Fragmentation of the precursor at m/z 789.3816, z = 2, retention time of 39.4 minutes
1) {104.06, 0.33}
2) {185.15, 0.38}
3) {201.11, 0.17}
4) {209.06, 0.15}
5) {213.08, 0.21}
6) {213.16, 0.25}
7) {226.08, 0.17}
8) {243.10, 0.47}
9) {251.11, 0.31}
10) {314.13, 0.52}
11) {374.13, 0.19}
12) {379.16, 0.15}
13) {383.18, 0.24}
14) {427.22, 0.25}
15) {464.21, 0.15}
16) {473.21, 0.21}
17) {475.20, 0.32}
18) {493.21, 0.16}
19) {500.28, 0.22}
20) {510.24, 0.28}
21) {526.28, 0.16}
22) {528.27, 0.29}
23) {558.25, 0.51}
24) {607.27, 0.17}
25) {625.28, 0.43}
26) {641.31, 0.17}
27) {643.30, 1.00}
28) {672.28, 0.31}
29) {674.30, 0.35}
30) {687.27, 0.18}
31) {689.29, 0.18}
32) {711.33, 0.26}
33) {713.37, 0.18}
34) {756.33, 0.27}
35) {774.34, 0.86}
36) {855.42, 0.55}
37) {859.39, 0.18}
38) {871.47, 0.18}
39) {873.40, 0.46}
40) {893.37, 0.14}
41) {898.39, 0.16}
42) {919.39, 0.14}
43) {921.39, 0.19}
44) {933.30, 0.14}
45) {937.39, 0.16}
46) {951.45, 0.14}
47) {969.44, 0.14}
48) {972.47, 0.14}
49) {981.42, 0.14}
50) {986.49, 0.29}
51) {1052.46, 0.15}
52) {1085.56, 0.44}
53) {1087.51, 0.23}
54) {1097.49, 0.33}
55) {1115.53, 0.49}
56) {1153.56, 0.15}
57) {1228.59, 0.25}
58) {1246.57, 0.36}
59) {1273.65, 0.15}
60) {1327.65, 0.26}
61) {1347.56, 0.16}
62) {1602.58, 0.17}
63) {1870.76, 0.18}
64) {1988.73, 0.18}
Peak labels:
251.11  y2
493.21  y4
1052.46  y9
213.16  b2
526.28  b5
986.49  b9
1085.56  b10
1327.65  b12
475.20  y4-H2O
921.39  y8-H2O
Match: VIPDTLTDMVNQMT, 0.90
Elemental formula: C66H112N16O24S2
Theoretical neutral mass: 1576.7477 Da
Error: +0.6 ppm
Explained intensity: 15%
Bond coverage: 5 of 13
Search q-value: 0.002
Source protein: Ceramide glucosyltransferase (UGCG, Q16739)
Species: Homo sapiens
Stretches of unproven order: V1-I2, P3-T5, L6-M9, N11-Q12, M13-T14

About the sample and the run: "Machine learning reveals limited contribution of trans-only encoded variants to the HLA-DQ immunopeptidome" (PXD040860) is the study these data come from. Sample: Homo sapiens. Sample details: run type: fraction series; strain: IHW09093; material: HLA-homozygous B lymphoblastoid cells; medium: RPMI with 15% fetal bovine serum and sodium pyruvate; extract: HLA-DQ-bound peptides (SPVL3 antibody affinity eluate); fraction: RP-HPLC fraction 25. Which protease was used? None; the peptides were measured undigested. These spectra were measured on TripleTOF 5600.